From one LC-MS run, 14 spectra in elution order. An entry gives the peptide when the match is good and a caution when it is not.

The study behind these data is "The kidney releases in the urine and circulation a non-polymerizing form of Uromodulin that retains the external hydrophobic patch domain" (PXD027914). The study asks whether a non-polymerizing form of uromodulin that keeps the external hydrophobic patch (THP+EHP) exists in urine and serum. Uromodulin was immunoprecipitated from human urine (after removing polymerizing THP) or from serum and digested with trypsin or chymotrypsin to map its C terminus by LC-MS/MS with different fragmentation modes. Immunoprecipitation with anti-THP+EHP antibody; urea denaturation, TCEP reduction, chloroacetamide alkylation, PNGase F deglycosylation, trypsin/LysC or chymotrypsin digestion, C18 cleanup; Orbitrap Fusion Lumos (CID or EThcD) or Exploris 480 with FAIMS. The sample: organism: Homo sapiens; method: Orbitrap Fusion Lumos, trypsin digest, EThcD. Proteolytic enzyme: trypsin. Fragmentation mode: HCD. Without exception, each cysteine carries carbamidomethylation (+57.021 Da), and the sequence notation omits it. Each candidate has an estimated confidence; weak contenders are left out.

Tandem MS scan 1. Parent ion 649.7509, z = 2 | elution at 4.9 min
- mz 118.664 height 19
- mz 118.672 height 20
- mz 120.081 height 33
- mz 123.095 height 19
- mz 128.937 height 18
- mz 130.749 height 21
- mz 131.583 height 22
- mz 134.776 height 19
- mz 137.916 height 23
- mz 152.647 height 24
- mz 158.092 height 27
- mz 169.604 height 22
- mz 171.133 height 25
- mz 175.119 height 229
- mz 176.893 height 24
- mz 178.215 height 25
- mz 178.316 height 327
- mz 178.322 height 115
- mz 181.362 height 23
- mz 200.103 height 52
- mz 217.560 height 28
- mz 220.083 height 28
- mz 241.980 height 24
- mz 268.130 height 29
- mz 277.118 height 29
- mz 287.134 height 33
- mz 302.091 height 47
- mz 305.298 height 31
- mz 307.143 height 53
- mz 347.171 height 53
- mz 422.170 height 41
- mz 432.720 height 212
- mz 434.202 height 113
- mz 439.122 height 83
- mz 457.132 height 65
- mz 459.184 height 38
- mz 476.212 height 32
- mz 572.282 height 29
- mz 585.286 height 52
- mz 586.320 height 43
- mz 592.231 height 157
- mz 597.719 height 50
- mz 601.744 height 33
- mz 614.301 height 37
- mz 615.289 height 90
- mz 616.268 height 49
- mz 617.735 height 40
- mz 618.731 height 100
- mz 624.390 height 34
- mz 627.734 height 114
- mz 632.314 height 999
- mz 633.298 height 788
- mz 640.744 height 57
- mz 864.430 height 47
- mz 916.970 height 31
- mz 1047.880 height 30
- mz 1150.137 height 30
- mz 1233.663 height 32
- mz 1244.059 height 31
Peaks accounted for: no ion series assigned
Assignment: unassigned
Neutral mass: 1297.487 Da

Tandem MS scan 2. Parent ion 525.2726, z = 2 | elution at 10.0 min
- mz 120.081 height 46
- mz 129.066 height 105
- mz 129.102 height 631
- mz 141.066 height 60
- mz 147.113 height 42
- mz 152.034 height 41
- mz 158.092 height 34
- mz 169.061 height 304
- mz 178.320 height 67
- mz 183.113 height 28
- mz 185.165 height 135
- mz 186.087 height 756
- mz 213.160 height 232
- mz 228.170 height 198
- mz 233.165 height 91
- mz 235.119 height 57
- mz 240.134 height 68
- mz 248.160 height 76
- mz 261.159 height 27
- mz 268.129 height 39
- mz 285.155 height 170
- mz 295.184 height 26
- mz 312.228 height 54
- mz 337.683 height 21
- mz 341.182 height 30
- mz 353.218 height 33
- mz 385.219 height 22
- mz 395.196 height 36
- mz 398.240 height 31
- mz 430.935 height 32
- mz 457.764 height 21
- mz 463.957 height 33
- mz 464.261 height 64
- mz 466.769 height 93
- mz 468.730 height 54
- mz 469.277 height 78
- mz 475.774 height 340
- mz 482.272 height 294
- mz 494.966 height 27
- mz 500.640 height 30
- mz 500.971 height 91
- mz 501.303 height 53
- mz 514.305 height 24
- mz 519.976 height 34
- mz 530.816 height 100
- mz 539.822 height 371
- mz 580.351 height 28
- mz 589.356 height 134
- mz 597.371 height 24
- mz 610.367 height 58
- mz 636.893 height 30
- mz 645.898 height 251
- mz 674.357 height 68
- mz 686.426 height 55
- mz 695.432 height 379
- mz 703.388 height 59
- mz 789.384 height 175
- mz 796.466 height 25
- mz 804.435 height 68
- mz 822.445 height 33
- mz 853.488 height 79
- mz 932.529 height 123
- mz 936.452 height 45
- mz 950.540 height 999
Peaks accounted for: 120.081 -> imm. F, 158.092 -> y1-NH3, 233.165 -> a2, 261.159 -> b2, 337.683 -> y6^2, 395.196 -> y7^2, 468.730 -> y8^2, 674.357 -> y6, 789.384 -> y7, 936.452 -> y8
Assignment: LFDGGEQKR (35%) or none of these (65%)
Neutral mass: 1048.531 Da
Probably co-isolated: GQVLVKPGSVKPHTK [z=3] - 147.113 -> y1, 186.087 -> b2, 248.160 -> y2, 285.155 -> b3, 385.219 -> y3, 398.240 -> b4, 482.272 -> y4, 610.367 -> y5, 796.466 -> y7, 853.488 -> y8, 950.540 -> y9

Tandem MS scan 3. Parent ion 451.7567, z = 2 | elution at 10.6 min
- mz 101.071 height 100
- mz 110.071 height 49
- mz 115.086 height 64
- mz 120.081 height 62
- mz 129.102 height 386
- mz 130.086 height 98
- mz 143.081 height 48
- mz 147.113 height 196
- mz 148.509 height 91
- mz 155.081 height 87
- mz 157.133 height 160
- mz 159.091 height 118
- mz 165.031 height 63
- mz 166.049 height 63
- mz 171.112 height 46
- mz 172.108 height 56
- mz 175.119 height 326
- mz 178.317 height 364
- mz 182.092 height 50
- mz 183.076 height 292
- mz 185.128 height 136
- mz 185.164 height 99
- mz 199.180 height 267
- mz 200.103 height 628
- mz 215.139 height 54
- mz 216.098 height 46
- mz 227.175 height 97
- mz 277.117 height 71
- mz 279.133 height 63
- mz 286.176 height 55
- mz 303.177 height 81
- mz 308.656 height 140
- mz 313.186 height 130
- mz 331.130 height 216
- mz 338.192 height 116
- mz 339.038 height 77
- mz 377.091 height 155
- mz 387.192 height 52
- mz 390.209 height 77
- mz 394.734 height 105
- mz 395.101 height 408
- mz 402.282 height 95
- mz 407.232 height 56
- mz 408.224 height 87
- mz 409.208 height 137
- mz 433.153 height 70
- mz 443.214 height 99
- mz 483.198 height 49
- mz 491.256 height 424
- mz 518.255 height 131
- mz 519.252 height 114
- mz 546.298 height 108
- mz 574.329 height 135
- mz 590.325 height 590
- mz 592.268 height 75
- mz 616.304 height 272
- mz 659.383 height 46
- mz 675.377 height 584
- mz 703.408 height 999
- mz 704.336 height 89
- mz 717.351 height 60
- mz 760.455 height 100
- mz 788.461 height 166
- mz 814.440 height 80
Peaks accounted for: 101.071 -> imm. Q, 172.108 -> a2, 175.119 -> y1, 182.092 -> b2-H2O, 183.076 -> b2-NH3, 200.103 -> b2, 303.177 -> y2, 313.186 -> b3, 390.209 -> y3, 407.232 -> y7-H2O^2, 491.256 -> y4, 590.325 -> y5, 703.408 -> y6, 814.440 -> y7-NH3
Assignment: AQLVTSQR (98%)
Elemental formula: C37H67N13O13
Monoisotopic mass: 901.4981 Da
Neutral mass: 901.499 Da

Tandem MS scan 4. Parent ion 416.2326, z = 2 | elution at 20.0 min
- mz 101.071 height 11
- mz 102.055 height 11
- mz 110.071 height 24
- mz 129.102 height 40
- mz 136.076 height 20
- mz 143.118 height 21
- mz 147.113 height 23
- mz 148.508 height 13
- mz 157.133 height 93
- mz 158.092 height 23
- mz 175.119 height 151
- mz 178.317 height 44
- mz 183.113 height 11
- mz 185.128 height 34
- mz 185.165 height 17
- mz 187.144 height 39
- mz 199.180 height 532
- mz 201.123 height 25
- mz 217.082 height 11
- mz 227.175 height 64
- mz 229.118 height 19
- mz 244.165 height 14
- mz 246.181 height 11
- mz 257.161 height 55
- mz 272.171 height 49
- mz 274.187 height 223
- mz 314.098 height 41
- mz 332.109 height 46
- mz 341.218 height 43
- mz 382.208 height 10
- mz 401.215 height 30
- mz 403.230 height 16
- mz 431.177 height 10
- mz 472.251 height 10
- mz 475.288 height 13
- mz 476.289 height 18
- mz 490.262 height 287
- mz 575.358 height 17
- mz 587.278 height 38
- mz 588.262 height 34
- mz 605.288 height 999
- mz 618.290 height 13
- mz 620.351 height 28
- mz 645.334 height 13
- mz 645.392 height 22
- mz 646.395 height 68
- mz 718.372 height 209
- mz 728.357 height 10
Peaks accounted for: 102.055 -> imm. E, 158.092 -> y1-NH3, 175.119 -> y1, 199.180 -> a2, 201.123 -> internal ID-CO, 217.082 -> internal SE, 227.175 -> b2, 229.118 -> internal ID, 257.161 -> y2-NH3, 274.187 -> y2, 314.098 -> internal DSE-H2O, 332.109 -> internal DSE, 403.230 -> y3, 431.177 -> internal DSEV, 472.251 -> y4-H2O, 490.262 -> y4, 587.278 -> y5-H2O, 588.262 -> y5-NH3, 605.288 -> y5, 718.372 -> y6
Assignment: LIDSEVR (95%)
Elemental formula: C35H62N10O13
Monoisotopic mass: 830.4498 Da
Neutral mass: 830.451 Da

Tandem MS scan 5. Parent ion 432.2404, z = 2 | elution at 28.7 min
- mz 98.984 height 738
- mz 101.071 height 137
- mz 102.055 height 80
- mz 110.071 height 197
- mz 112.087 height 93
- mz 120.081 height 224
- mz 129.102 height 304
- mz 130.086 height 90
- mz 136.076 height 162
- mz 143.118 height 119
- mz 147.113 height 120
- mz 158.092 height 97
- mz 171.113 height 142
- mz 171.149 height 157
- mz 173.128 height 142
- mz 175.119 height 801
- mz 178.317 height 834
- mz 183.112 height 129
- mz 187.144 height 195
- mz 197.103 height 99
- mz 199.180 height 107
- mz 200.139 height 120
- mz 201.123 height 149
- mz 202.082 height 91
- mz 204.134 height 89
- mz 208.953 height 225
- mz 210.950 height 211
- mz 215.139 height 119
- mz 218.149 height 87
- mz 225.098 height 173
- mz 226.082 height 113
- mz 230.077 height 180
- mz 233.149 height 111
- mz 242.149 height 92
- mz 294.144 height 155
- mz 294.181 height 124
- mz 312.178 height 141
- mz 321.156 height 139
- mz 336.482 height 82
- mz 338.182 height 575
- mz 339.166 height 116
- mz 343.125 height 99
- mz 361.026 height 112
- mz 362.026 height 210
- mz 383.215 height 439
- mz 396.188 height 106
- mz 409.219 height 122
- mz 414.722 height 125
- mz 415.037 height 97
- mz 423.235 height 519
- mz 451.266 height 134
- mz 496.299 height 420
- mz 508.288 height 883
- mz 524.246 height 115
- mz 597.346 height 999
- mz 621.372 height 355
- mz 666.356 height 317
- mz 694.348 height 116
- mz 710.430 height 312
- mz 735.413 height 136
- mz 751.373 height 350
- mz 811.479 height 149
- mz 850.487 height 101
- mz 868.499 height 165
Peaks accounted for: 101.071 -> a1, 112.087 -> imm. R-NH3, 136.076 -> imm. Y, 158.092 -> y1-NH3, 175.119 -> y1, 225.098 -> b2-H2O, 226.082 -> b2-NH3, 321.156 -> y2-NH3, 338.182 -> y2, 339.166 -> b3-NH3, 396.188 -> b4-NH3, 423.235 -> prec-H2O^2, 451.266 -> y3, 508.288 -> y4, 621.372 -> y5, 735.413 -> y6
Assignment: QNLGIYR (98%)
Elemental formula: C38H62N12O11
Monoisotopic mass: 862.4661 Da
Neutral mass: 862.466 Da
Probably co-isolated: LGAVDAYR [z=2] - 171.113 -> b2, 242.149 -> b3, 409.219 -> y3, 524.246 -> y4, 694.348 -> y6, 751.373 -> y7

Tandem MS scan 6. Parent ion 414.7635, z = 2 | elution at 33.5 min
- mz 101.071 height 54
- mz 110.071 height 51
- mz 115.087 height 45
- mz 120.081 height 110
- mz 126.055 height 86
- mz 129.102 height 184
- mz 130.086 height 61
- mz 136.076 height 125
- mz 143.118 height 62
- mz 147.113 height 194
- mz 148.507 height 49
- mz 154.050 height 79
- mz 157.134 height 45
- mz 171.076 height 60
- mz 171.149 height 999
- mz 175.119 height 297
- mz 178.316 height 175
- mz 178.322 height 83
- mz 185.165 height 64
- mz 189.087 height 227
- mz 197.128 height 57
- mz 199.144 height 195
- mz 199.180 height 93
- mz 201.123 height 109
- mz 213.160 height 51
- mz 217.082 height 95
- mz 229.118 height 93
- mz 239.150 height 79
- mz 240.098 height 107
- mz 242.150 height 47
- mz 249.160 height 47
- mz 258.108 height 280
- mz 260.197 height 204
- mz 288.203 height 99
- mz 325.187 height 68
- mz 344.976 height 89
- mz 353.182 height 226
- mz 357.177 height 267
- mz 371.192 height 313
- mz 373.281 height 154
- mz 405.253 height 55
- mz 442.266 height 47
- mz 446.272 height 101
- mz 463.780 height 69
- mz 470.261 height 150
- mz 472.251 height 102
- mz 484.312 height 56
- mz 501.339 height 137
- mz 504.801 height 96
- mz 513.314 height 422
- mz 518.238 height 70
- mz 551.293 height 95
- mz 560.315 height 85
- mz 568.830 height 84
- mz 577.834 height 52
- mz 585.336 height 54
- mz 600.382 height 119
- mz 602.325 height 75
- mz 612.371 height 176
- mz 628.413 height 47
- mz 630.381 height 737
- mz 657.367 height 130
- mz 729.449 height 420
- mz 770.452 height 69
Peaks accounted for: 101.071 -> imm. Q, 129.102 -> y1-H2O, 130.086 -> y1-NH3, 147.113 -> y1, 171.149 -> a2, 199.144 -> b2, 260.197 -> y2, 353.182 -> internal EQL-H2O, 357.177 -> internal VEQ, 371.192 -> internal EQL, 373.281 -> y3, 470.261 -> internal VEQL, 484.312 -> y4-NH3, 501.339 -> y4, 612.371 -> y5-H2O, 630.381 -> y5, 729.449 -> y6
Assignment: VVEQLLK (98%)
Elemental formula: C38H69N9O11
Monoisotopic mass: 827.5117 Da
Neutral mass: 827.512 Da

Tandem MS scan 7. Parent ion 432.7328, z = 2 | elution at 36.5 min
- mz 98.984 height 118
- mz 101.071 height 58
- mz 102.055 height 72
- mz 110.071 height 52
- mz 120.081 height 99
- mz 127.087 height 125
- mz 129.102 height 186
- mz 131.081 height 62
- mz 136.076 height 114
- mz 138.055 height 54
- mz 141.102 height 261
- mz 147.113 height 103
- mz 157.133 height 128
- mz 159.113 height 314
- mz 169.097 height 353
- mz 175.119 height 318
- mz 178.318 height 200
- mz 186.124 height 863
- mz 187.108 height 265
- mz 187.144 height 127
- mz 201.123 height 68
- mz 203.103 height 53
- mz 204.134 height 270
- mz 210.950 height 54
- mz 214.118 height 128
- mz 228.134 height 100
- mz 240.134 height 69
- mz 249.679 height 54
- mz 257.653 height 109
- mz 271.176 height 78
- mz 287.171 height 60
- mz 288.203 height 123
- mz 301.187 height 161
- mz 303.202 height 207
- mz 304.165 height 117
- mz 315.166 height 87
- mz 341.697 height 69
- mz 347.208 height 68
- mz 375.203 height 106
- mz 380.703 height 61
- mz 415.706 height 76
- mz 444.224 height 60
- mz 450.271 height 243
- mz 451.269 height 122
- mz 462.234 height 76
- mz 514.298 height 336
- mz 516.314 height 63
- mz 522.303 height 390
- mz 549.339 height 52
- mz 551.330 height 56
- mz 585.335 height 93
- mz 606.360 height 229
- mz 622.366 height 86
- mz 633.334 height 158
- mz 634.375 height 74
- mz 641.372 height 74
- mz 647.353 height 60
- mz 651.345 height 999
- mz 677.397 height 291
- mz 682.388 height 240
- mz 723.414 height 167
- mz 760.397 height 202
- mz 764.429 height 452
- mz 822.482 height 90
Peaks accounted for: 102.055 -> imm. E, 136.076 -> imm. Y, 175.119 -> y1, 186.124 -> a2, 214.118 -> b2, 271.176 -> y2-NH3, 288.203 -> y2, 315.166 -> a3, 451.269 -> y3, 522.303 -> y4, 633.334 -> y5-H2O, 651.345 -> y5
Assignment: NVEAYLR (90%)
Elemental formula: C38H61N11O12
Monoisotopic mass: 863.4501 Da
Neutral mass: 863.451 Da
Probably co-isolated: VSAGVFVGK [z=2] - 147.113 -> y1, 187.108 -> b2, 204.134 -> y2, 303.202 -> y3, 450.271 -> y4, 549.339 -> y5, 606.360 -> y6, 677.397 -> y7, 764.429 -> y8

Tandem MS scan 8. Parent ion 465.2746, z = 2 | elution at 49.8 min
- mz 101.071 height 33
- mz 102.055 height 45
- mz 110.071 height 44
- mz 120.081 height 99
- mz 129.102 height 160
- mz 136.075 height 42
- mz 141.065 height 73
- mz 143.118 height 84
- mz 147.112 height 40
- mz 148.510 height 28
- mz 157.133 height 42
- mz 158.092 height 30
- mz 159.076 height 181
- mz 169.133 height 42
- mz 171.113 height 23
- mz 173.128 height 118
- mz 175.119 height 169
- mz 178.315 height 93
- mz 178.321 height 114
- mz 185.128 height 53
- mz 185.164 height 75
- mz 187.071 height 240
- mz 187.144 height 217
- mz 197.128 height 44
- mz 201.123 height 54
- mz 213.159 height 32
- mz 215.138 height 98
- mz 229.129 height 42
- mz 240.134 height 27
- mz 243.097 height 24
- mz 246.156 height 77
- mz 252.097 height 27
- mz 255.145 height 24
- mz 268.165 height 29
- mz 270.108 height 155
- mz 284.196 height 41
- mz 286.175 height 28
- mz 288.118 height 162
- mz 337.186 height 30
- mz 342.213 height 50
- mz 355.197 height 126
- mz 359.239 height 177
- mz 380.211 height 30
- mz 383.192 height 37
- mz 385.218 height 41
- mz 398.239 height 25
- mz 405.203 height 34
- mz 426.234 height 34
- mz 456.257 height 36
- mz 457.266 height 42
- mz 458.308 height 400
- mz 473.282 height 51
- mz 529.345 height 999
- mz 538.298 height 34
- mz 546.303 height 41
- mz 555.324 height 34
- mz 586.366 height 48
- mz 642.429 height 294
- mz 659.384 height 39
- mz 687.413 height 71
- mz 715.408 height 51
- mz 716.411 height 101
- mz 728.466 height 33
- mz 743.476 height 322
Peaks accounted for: 102.055 -> imm. E, 143.118 -> internal AV-CO, 157.133 -> internal LA-CO, 158.092 -> y1-NH3, 159.076 -> a2, 171.113 -> internal AV, 175.119 -> y1, 185.128 -> internal LA, 185.164 -> internal VL-CO, 187.071 -> b2, 187.144 -> internal TL-CO, 197.128 -> internal TL-H2O, 213.159 -> internal VL, 215.138 -> internal TL, 229.129 -> y2-NH3, 246.156 -> y2, 268.165 -> internal TLA-H2O, 270.108 -> b3-H2O, 284.196 -> internal LAV, 286.175 -> internal TLA, 288.118 -> b3, 342.213 -> y3-NH3, 359.239 -> y3, 383.192 -> b4-H2O, 458.308 -> y4, 529.345 -> y5, 642.429 -> y6, 743.476 -> y7
Assignment: GETLAVLAR (99%)
Elemental formula: C40H72N12O13
Monoisotopic mass: 928.5342 Da
Neutral mass: 928.535 Da

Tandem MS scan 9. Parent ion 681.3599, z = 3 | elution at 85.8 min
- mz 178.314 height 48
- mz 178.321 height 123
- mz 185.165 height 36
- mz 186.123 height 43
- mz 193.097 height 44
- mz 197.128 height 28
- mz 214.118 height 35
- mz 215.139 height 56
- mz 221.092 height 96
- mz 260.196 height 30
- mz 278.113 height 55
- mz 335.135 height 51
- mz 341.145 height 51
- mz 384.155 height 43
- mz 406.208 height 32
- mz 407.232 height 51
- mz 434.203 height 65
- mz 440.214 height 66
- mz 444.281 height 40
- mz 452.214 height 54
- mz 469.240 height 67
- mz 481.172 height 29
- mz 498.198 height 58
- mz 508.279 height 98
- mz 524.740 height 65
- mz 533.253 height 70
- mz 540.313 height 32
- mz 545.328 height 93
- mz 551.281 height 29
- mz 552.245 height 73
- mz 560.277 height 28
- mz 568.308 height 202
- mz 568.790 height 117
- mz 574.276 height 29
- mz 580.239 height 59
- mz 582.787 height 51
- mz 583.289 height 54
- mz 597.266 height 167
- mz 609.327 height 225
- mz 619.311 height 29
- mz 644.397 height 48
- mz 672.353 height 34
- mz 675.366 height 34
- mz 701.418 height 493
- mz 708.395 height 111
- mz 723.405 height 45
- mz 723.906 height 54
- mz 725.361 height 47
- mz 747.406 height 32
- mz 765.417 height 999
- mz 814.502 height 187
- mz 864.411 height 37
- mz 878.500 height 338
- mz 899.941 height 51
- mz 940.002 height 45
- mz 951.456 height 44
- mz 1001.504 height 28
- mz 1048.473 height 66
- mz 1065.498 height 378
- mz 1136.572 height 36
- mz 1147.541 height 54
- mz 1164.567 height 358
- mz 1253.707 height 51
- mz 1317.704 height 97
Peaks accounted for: no ion series assigned
Assignment: unidentified
Neutral mass: 2041.058 Da

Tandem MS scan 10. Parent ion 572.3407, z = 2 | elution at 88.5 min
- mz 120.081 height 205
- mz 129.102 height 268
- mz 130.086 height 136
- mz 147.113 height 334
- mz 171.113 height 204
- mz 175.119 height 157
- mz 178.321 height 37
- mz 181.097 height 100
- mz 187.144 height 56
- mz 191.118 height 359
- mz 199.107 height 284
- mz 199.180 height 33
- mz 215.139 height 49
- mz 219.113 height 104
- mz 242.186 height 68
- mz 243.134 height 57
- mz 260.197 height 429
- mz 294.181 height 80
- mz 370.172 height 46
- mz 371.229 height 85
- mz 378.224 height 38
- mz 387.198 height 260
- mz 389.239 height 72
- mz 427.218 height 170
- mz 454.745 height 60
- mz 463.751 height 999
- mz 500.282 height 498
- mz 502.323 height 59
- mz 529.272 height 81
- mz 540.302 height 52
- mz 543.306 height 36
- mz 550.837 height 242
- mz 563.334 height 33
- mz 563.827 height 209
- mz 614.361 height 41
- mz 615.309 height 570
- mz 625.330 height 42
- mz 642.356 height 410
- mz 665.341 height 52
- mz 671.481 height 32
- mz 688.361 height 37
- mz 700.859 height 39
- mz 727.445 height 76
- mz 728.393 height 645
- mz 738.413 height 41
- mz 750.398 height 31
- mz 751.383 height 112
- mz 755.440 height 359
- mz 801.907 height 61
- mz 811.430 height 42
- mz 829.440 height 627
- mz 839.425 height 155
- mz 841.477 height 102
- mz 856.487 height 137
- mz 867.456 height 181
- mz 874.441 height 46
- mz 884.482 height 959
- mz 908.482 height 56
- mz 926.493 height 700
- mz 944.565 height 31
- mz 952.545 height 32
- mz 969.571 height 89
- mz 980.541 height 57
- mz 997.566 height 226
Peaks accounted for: no ion series assigned
Assignment: not identified
Neutral mass: 1142.667 Da

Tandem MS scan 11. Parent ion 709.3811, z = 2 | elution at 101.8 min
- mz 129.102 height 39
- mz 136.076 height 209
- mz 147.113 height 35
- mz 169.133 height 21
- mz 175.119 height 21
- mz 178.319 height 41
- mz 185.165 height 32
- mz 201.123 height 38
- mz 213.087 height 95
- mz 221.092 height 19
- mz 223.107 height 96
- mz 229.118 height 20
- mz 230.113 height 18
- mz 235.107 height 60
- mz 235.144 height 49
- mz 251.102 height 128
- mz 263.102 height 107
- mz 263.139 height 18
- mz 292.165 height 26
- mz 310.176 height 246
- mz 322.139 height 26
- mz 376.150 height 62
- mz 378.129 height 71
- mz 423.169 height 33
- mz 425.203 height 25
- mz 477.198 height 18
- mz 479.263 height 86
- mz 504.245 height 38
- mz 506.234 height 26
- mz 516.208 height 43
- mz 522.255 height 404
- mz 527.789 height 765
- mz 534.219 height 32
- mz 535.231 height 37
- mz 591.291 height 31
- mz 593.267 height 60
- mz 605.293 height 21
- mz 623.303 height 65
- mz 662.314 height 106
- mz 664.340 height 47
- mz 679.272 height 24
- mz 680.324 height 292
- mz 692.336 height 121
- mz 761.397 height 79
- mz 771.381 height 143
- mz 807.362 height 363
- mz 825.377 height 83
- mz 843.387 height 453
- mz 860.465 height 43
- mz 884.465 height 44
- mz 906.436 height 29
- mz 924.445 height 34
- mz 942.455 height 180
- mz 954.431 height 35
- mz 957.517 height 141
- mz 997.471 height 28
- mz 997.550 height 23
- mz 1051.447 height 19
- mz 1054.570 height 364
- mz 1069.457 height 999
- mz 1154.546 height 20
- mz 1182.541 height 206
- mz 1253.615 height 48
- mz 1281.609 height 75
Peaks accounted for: 136.076 -> imm. Y, 175.119 -> y1, 223.107 -> a2, 251.102 -> b2, 479.263 -> y9^2, 527.789 -> y10^2, 591.291 -> y5, 761.397 -> y7, 860.465 -> y8, 957.517 -> y9, 1054.570 -> y10
Assignment: SYIPPVGIGEVMR (45%) or SYIPPVGLGEVMR (45%)
The I/L forms fit the peaks equally well.
Neutral mass: 1416.748 Da
Probably co-isolated: YMQILPPELCR [z=2] - 423.169 -> b3, 771.381 -> y6, 884.465 -> y7, 997.550 -> y8

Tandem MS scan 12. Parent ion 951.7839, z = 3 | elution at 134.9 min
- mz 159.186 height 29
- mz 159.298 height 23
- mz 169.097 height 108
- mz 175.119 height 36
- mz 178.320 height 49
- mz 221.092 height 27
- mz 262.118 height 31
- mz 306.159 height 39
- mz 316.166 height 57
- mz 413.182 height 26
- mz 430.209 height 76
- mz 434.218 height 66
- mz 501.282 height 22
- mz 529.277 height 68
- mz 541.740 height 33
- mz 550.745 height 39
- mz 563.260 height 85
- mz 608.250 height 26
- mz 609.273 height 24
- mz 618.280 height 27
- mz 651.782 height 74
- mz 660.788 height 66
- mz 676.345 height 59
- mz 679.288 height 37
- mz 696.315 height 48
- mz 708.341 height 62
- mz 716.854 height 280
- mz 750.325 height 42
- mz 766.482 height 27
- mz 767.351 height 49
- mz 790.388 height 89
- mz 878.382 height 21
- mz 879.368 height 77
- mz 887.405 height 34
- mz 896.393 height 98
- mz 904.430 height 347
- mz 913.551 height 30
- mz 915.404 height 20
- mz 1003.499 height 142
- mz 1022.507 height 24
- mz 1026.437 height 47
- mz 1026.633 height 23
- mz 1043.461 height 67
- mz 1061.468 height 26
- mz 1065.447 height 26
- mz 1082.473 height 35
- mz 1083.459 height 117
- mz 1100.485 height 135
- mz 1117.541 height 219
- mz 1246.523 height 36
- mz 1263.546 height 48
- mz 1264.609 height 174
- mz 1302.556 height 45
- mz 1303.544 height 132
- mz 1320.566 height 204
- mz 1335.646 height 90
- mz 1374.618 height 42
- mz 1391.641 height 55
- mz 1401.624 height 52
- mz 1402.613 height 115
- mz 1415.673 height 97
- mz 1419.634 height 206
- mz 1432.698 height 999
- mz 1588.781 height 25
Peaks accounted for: no ion series assigned
Assignment: none found
Neutral mass: 2852.330 Da
Part of the spectrum fits: QMLDHAAEFGYGVPAFNVNNLEQMR [z=3] - 175.119 -> y1, 306.159 -> y2, 434.218 -> y3, 563.260 -> y4, 676.345 -> y5, 696.315 -> b6, 767.351 -> b7, 790.388 -> y6, 896.393 -> b8, 904.430 -> y7, 1003.499 -> y8, 1043.461 -> b9, 1100.485 -> b10, 1117.541 -> y9, 1263.546 -> b11, 1264.609 -> y10, 1320.566 -> b12, 1335.646 -> y11, 1419.634 -> b13, 1432.698 -> y12, 1588.781 -> y14

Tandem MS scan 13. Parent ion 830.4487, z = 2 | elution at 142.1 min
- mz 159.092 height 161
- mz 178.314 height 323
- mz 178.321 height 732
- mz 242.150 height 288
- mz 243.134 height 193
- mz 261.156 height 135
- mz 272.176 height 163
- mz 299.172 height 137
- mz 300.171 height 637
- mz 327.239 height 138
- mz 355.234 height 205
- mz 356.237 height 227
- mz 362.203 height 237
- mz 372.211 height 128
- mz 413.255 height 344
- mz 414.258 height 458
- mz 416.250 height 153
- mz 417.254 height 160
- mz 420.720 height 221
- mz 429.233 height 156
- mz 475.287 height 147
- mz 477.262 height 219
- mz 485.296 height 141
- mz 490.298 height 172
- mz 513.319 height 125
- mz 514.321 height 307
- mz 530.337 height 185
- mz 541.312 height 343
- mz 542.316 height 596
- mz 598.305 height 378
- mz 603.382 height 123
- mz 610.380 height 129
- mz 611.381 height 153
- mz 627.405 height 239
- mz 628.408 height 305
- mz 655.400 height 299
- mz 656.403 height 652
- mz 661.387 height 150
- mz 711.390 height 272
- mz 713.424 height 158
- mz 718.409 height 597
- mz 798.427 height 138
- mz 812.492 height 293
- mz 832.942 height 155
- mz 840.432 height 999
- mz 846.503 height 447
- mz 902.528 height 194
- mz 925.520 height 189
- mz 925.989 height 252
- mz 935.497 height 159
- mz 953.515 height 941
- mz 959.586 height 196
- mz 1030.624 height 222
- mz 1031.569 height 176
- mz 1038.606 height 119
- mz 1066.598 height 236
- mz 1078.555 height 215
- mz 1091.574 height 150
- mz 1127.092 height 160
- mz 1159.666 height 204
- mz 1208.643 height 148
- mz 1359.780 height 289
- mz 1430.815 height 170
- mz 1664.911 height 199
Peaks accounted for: no ion series assigned
Assignment: unidentified
Neutral mass: 1658.883 Da

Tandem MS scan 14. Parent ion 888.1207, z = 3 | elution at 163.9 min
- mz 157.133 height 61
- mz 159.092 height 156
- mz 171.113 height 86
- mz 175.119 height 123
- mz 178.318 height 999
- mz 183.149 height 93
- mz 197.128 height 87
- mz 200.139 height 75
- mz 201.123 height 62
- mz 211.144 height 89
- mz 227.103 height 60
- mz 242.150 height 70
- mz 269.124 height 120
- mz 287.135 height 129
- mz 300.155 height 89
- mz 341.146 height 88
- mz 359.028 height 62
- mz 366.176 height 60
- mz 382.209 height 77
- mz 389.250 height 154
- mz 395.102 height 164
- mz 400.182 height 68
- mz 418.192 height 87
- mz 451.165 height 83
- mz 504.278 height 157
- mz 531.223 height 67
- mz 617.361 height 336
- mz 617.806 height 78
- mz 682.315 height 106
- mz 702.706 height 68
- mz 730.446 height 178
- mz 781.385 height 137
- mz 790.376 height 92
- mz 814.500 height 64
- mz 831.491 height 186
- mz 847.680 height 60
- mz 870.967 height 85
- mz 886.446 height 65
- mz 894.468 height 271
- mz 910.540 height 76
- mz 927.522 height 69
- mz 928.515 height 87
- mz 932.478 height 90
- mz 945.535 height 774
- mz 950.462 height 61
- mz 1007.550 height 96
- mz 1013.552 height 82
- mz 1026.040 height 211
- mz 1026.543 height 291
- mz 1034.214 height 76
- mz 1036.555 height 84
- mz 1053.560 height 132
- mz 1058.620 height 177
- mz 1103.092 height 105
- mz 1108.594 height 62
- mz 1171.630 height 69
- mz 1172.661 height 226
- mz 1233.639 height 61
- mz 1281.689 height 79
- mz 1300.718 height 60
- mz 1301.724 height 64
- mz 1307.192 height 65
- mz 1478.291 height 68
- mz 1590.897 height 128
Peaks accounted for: 175.119 -> y1, 389.250 -> y3, 400.182 -> b4-H2O, 418.192 -> b4, 504.278 -> y4, 531.223 -> b5-H2O, 617.361 -> y5, 730.446 -> y6, 790.376 -> b7, 831.491 -> y7, 927.522 -> y8-H2O, 928.515 -> y8-NH3, 945.535 -> y8, 1058.620 -> y9, 1172.661 -> y10, 1300.718 -> y11, 1301.724 -> y11 isotope
Assignment: STQTMQLLEQDSQNINTILDTIR (99%)
Elemental formula: C110H188N32O42S
Monoisotopic mass: 2661.3280 Da
Neutral mass: 2661.340 Da